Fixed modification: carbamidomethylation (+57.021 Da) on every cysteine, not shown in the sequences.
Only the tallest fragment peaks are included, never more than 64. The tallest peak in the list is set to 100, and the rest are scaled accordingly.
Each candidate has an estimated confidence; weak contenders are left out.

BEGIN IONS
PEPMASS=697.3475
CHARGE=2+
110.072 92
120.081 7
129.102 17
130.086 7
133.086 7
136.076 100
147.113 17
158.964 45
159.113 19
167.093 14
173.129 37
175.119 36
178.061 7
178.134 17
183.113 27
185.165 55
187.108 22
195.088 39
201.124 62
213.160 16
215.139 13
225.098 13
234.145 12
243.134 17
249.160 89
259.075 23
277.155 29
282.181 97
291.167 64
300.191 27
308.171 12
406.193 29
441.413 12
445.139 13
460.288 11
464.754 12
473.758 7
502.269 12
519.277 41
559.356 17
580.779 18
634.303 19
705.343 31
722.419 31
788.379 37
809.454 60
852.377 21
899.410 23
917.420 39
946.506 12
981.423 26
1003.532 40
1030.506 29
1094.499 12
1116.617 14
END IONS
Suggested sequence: LSVIEM(+15.99)ADLDGSK [99%]
Modified residues: oxidation on M6
Error: -0.1 ppm
Backbone bonds with an ion: 11 of 12
Source protein: Pro-epidermal growth factor (Egf, P07522)
Taxon: Rattus norvegicus
Observed mass: 1392.680 Da
Residues the ladder does not order: L1-S2
Marked peaks:
147.113: y1
234.145: y2
291.167: y3
406.193: y4
519.277: y5
634.303: y6
705.343: y7
852.377: y8
981.423: y9
1094.499: y10
201.124: b2
300.191: b3
129.102: y1-H2O
130.086: y1-NH3
788.379: y8-CH4SO
917.420: y9-CH4SO
1030.506: y10-CH4SO
183.113: b2-H2O
282.181: b3-H2O
173.129: a2

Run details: Sampled organism(s): Rattus norvegicus. Sample details: method: nanoLC-MS/MS, data-dependent acquisition, label-free. For digestion, trypsin was used.